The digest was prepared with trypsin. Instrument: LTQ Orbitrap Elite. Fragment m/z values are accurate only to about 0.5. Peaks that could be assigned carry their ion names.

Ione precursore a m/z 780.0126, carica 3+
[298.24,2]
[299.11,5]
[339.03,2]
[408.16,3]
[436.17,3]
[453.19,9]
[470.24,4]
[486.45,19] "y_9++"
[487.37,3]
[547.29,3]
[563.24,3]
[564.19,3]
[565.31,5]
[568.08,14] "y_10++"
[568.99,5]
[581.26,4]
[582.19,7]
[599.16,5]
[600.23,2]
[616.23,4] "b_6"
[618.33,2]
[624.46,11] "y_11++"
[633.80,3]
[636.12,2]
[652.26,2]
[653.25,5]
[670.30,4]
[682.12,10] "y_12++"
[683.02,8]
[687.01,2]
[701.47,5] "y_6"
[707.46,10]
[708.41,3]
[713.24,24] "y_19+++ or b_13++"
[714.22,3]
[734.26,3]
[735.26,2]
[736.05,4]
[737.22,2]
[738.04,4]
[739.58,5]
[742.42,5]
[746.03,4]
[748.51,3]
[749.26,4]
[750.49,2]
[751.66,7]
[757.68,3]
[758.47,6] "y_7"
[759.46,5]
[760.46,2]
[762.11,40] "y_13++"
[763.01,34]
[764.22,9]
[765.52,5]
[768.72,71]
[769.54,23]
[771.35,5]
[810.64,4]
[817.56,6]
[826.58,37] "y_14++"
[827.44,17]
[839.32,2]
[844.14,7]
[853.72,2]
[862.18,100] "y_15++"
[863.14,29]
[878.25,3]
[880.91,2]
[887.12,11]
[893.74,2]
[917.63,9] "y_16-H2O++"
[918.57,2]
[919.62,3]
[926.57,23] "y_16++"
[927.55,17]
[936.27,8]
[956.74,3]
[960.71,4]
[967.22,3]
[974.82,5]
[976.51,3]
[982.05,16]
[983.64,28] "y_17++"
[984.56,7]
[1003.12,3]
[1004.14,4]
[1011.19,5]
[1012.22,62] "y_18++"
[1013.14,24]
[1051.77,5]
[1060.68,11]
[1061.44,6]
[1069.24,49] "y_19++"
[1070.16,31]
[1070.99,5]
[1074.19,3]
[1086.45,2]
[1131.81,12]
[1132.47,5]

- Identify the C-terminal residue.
  R (arginine).

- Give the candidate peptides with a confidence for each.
  1) SNNGNEAEC(+57.02)DIYGRGPPGQFR: confident, 99%

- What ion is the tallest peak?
  The peak at m/z 862.18 is assigned to y_15++, which represents the last 15 residues (AECDIYGRGPPGQFR), charge 2+.